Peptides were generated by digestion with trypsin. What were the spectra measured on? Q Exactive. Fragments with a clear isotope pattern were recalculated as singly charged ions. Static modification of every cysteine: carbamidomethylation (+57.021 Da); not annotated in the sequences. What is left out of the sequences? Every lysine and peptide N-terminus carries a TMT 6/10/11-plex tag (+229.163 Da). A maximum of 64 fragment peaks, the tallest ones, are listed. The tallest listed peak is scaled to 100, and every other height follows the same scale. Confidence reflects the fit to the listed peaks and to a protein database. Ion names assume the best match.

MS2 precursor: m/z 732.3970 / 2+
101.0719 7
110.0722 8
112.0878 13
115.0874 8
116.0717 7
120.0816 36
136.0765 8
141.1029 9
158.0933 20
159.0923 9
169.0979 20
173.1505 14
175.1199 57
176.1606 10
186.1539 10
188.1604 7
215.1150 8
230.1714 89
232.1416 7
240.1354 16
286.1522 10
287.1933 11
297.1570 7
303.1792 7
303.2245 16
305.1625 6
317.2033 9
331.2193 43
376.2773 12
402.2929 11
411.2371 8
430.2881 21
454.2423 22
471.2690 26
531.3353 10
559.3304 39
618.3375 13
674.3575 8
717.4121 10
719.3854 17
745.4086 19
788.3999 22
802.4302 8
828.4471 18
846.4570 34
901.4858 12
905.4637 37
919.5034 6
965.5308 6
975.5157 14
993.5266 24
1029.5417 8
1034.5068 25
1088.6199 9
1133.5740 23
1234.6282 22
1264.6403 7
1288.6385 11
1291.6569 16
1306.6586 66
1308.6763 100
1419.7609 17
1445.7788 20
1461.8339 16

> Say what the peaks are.
y1 = 175.1199 | y2 = 232.1416 | y3 = 303.1792 | y5 = 471.2690 | y6 = 618.3375 | y7 = 719.3854 | y8 = 905.4637 | y9 = 1034.5068 | y10 = 1133.5740 | b1 = 331.2193 | b2 = 430.2881 | b3 = 559.3304 | b4 = 745.4086 | b5 = 846.4570 | b6 = 993.5266 | y1-NH3 = 158.0933 | y2-NH3 = 215.1150 | y3-NH3 = 286.1522 | y5-NH3 = 454.2423 | b5-H2O = 828.4471 | b6-H2O = 975.5157 | a1 = 303.2245 | a2 = 402.2929 | a3 = 531.3353 | a4 = 717.4121 | a6 = 965.5308 | int PA-CO = 141.1029 | int PA = 169.0979 | int PAA = 240.1354 | int PAAG = 297.1570 | imm R-NH3 = 112.0878 | imm F = 120.0816 | imm W = 159.0923 | whole tag = 230.1714

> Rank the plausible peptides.
TVEWTFPAAGR (prob. 0.99)